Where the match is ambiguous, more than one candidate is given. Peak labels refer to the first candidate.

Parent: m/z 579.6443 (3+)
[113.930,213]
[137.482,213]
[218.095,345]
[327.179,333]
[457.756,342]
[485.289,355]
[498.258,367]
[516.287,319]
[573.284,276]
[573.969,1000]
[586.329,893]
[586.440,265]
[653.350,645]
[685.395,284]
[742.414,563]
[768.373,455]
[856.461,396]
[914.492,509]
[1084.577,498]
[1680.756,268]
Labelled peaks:
327.179,y5^2+
485.289,b5
498.258,y8^2+
516.287,y4
573.969,precursor-NH3^3+
586.329,b6
653.350,y5
685.395,b7
742.414,b8
768.373,y6
856.461,b9
1084.577,b11
Hits:
1. RATVGTVGNLDHQNVR | secure
Chemical formula: C71H121N27O24; Calculated mass: 1735.9078 Da; Precursor error: +1.9 ppm; Share of listed intensity explained: 72%; Protein match: Large ribosomal subunit protein uL2 (rplB, A0A4V1GM18); Protein positions: 189-204; Observed mass: 1735.911 Da; Order taken from the database: R1-G5, Q13-R16

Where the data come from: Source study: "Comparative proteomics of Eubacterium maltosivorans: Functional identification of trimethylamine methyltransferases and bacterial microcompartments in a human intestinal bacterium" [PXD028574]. The sample material stems from Eubacterium maltosivorans. Protein cleavage by trypsin. Measured on Orbitrap Exploris 480 (HCD).